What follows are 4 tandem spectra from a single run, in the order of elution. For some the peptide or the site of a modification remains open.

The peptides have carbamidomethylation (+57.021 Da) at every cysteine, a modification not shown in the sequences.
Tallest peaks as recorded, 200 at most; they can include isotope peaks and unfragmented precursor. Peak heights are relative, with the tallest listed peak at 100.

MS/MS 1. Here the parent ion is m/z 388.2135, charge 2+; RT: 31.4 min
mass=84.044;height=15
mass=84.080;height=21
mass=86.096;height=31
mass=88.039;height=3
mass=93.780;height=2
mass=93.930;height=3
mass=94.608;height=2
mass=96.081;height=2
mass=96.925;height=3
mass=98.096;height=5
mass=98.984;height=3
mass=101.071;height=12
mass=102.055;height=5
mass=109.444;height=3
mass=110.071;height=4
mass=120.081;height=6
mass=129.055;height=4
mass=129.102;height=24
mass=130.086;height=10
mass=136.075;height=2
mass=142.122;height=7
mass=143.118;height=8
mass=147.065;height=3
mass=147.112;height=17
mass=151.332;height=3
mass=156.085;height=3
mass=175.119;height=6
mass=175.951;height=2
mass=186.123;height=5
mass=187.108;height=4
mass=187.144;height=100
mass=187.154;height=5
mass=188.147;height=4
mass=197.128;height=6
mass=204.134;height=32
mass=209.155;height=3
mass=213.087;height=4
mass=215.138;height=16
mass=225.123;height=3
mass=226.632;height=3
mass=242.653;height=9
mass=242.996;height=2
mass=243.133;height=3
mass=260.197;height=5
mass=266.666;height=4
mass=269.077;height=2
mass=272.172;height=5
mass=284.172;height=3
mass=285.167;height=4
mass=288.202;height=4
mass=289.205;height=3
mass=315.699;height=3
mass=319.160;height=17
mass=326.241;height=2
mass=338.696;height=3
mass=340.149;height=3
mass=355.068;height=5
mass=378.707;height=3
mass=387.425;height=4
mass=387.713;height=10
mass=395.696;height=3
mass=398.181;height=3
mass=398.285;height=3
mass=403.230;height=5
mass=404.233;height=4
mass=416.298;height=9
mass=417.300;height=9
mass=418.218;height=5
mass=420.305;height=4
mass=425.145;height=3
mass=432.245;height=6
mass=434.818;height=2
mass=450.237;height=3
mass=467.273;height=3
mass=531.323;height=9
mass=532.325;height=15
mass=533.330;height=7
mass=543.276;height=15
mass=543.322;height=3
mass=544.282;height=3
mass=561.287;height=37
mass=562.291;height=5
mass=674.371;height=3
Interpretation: TIELDGK
P(correct): 95%
Alternatives: none
Calculated monoisotopic mass: 774.4123 Da
Precursor error: +0.1 ppm
Measured neutral mass: 774.412 Da
Explained peaks: imm E-18 at 84.044, imm K-17 at 84.080, imm L/I at 86.096, imm D at 88.039, imm E at 102.055, y(1)-18 at 129.102, y(1)-17 at 130.086, y(1) at 147.112, y(2)-18 at 186.123, y(2)-17 at 187.108, a(2) at 187.144, a(2) iso1 at 188.147, b(2)-18 at 197.128, y(2) at 204.134, b(2) at 215.138, internal IE-18 at 225.123, internal IE at 243.133, y(3) at 319.160, y(4) at 432.245, y(5)-18 at 543.276, y(5)-18 iso1 at 544.282, y(5) at 561.287, y(5) iso1 at 562.291, y(6) at 674.371

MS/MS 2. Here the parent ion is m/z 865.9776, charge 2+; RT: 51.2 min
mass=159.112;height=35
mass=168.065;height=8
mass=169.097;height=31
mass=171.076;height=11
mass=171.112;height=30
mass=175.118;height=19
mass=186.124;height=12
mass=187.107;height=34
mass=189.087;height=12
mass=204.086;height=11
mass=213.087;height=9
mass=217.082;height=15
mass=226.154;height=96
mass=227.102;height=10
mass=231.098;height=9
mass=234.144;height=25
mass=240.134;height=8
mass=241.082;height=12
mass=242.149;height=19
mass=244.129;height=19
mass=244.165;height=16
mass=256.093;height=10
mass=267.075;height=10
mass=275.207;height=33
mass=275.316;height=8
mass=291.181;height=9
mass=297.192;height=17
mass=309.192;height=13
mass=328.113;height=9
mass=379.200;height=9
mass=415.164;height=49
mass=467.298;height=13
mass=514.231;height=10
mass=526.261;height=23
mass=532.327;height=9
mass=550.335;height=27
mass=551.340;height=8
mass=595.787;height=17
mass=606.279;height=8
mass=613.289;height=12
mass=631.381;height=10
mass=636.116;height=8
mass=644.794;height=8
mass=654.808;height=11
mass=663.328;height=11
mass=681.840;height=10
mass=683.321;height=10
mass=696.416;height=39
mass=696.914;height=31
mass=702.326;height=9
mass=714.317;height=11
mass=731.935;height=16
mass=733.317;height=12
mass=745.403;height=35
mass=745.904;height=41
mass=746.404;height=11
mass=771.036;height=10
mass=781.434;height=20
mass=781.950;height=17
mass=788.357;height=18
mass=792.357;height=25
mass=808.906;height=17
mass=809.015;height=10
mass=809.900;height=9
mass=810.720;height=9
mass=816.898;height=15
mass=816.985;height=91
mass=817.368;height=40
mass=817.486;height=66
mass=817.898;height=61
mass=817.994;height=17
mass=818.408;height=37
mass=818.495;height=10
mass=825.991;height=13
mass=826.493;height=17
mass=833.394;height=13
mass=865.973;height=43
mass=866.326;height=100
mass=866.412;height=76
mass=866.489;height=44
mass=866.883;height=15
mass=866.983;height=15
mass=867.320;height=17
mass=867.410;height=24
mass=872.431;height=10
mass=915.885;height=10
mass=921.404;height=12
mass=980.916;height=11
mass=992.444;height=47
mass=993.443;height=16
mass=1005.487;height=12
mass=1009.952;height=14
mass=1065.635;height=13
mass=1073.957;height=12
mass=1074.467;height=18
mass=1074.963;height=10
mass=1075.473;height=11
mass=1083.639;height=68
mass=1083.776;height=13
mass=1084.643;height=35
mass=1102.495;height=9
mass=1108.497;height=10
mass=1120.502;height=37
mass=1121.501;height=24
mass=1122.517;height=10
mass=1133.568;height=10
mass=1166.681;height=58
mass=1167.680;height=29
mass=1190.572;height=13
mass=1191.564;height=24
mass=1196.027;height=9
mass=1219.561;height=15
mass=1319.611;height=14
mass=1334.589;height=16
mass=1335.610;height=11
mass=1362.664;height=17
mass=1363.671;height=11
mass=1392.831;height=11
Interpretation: unassigned
Measured neutral mass: 1729.941 Da

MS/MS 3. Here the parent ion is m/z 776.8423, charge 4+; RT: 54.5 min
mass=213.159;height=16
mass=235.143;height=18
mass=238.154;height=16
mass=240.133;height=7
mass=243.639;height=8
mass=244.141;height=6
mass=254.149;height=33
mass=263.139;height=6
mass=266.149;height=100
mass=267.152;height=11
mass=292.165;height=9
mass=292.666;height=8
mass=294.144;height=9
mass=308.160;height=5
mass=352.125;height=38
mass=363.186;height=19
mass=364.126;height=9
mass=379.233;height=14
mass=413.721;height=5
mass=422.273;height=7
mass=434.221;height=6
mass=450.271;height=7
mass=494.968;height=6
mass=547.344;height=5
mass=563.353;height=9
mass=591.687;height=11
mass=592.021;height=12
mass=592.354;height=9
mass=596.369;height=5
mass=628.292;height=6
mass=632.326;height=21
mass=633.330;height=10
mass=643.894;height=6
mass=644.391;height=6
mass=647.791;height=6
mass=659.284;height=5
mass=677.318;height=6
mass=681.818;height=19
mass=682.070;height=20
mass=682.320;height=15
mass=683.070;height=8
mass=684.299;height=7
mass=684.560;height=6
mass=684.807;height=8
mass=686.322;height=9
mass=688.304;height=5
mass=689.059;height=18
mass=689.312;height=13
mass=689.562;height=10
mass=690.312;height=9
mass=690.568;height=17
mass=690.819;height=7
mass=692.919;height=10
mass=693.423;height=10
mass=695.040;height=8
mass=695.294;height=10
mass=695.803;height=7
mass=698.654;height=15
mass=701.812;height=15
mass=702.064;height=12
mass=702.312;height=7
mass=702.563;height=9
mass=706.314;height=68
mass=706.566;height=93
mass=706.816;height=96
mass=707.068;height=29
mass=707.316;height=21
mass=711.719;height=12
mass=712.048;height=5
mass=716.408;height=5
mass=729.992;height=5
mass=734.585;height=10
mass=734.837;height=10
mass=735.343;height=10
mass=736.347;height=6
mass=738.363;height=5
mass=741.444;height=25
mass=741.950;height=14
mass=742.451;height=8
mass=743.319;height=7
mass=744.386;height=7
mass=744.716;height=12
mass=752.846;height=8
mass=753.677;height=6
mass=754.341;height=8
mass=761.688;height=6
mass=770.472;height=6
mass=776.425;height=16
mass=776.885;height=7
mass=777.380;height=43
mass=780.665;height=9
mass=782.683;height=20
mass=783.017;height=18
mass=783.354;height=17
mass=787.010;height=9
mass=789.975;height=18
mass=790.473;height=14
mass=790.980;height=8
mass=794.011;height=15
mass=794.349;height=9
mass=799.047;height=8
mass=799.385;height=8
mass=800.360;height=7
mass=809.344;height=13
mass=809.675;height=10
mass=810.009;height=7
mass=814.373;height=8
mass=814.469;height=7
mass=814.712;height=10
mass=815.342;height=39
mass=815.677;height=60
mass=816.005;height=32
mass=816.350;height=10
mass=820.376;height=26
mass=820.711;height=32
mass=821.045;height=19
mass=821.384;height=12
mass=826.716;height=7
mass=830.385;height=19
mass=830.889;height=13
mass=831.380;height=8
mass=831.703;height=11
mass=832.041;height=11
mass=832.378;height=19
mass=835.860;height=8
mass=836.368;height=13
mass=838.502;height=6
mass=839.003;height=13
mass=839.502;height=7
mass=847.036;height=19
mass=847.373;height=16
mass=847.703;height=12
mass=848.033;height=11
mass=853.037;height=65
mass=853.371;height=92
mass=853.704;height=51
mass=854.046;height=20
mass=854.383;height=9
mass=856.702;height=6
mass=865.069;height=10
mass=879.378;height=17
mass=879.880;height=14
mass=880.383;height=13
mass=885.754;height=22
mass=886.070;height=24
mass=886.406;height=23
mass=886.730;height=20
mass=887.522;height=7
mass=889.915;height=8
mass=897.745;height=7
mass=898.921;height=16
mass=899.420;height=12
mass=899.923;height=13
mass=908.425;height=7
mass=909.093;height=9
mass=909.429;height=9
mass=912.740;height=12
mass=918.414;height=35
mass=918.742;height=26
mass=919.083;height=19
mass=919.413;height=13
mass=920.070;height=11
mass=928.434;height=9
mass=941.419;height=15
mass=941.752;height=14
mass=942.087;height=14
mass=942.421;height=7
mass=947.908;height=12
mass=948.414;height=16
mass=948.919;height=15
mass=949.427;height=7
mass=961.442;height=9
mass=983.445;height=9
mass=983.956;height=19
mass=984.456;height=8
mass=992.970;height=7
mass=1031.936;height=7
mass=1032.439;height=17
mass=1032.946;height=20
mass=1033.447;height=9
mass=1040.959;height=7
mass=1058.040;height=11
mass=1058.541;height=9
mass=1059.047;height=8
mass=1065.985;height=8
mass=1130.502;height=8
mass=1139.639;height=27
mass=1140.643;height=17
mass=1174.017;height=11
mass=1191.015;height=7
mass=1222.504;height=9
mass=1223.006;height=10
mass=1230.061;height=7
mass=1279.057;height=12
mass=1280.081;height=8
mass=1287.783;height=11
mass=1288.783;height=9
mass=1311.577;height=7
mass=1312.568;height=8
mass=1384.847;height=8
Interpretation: ALS[Phospho]PVLSEM[Oxidation]SVHSTAMSHTSRS[Phospho]PTASEK
P(correct): 45%
Alternatives: ALS[Phospho]PVLSEM[Oxidation]SVHSTAMS[Phospho]HTSRSPTASEK (confidence 20%); ALS[Phospho]PVLSEM[Oxidation]SVHSTAMSHTS[Phospho]RSPTASEK (confidence 10%); ALS[Phospho]PVLSEM[Oxidation]SVHSTAMSHT[Phospho]SRSPTASEK (confidence 5%)
From protein: Neurofilament protein (NF220, Q25388)
Residues: 758-785
Measured neutral mass: 3103.340 Da
Explained peaks (best match): b(3)-98 at 254.149, b(3) at 352.125, y(3) at 363.186, internal S[Phospho]PV at 364.126, y(4) at 434.221, b(5)-98 at 450.271, b(6)-98 at 563.353, y(6) at 632.326, y(6) iso1 at 633.330, y(12)(2+) at 684.299, b(19)(3+) at 688.304, y(25)(4+) at 689.059, y(25)(4+) iso1 at 689.312, y(25)(4+) iso2 at 689.562, y(20)(3+) at 743.319, y(22)(3+) at 815.342, y(22)(3+) iso1 at 815.677, y(22)(3+) iso2 at 816.005, y(16)-98(2+) at 830.385, y(16)-98(2+) iso1 at 830.889, y(15)(2+) at 835.860, y(15)(2+) iso1 at 836.368, y(23)(3+) at 853.037, y(23)(3+) iso1 at 853.371, y(23)(3+) iso2 at 853.704, y(23)(3+) iso3 at 854.046, y(16)(2+) at 879.378, y(16)(2+) iso1 at 879.880, y(16)(2+) iso2 at 880.383, y(24)(3+) at 886.070, y(24)(3+) iso1 at 886.406, y(17)-98(2+) at 898.921, y(17)-98(2+) iso1 at 899.420, y(17)-98(2+) iso2 at 899.923, y(25)(3+) at 918.414, y(25)(3+) iso1 at 918.742, y(25)(3+) iso2 at 919.083, y(25)(3+) iso3 at 919.413, y(17)(2+) at 947.908, y(17)(2+) iso1 at 948.414, y(17)(2+) iso2 at 948.919, y(17)(2+) iso3 at 949.427, y(19)-17(2+) at 1032.439, y(19)-17(2+) iso1 at 1032.946, y(19)-17(2+) iso2 at 1033.447, y(19)(2+) at 1040.959, y(22)(2+) at 1222.504, y(22)(2+) iso1 at 1223.006, y(23)-98(2+) at 1230.061, y(23)(2+) at 1279.057

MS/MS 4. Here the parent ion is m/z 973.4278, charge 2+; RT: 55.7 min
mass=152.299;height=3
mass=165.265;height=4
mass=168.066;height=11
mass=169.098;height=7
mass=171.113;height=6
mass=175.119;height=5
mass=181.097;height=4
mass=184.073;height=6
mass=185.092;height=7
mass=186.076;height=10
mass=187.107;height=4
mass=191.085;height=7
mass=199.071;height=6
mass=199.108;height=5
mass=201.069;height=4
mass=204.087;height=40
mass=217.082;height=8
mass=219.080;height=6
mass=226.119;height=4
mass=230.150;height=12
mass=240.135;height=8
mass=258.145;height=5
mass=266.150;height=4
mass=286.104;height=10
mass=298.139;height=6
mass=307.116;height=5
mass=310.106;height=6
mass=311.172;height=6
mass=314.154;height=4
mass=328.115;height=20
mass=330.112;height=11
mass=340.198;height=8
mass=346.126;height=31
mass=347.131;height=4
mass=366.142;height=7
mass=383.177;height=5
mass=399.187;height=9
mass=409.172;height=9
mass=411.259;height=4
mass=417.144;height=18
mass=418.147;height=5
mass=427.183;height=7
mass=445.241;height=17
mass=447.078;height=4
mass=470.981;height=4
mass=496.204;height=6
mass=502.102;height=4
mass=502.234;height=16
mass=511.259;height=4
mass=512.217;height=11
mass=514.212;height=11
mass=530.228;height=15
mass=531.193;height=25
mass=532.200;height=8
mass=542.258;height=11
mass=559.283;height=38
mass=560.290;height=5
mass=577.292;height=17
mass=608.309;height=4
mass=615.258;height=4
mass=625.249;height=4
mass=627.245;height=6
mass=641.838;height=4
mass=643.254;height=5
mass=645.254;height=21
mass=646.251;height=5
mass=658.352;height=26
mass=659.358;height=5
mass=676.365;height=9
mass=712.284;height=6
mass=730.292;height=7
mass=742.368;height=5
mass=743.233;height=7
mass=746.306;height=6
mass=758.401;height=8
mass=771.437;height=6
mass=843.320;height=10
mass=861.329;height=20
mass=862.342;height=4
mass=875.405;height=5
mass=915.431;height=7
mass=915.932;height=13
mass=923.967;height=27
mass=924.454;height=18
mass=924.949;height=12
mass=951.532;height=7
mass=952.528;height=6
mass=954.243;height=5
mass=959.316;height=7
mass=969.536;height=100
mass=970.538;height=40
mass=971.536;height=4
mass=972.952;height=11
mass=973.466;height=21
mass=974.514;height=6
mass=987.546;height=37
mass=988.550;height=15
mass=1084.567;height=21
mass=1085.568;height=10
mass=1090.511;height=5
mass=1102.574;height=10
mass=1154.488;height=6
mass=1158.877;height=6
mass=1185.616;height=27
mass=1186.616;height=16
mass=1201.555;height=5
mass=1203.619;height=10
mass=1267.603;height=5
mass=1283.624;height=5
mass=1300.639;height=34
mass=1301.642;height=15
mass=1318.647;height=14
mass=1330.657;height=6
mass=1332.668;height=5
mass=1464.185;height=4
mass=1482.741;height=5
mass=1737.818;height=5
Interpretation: MSES[Phospho]LDTDPTLVNSQTK
P(correct): 95%
Alternatives: none
Calculated monoisotopic mass: 1944.8388 Da
Precursor error: +1.2 ppm
Measured neutral mass: 1944.841 Da
Explained peaks: internal PT-28 at 171.113, internal PT-18 at 181.097, a(2) at 191.085, internal SE-18 at 199.071, internal PT at 199.108, b(2)-18 at 201.069, internal SE at 217.082, b(2) at 219.080, y(2)-18 at 230.150, b(3)-18 at 330.112, internal PTLV at 411.259, b(4)-98 at 417.144, b(4)-98 iso1 at 418.147, y(4)-18 at 445.241, b(5)-98 at 530.228, y(5)-18 at 559.283, y(5)-18 iso1 at 560.290, y(5) at 577.292, b(6)-98 at 645.254, y(6)-18 at 658.352, y(6)-18 iso1 at 659.358, y(6) at 676.365, b(6) at 743.233, b(7)-98 at 746.306, y(7)-18 at 771.437, b(8)-98 at 861.329, b(8) at 959.316, y(9)-18 at 969.536, y(9)-18 iso1 at 970.538, y(9)-18 iso2 at 971.536, y(9) at 987.546, y(9) iso1 at 988.550, y(10)-18 at 1084.567, y(10)-18 iso1 at 1085.568, y(10) at 1102.574, y(11)-18 at 1185.616, y(11)-18 iso1 at 1186.616, y(11) at 1203.619, y(12)-18 at 1300.639, y(12)-18 iso1 at 1301.642, y(12) at 1318.647

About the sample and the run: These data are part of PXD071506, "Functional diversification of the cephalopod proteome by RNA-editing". The study's record names Homo sapiens and Doryteuthis pealeii. Multi-protease digestion for abundance proteomics, phosphopeptide enrichment, and solvent-shift protein stability assays; LC-MS/MS on an Orbitrap Exploris 480. Digestion protease: trypsin. Peptides were fragmented with HCD and the spectra were recorded on Orbitrap Exploris 480.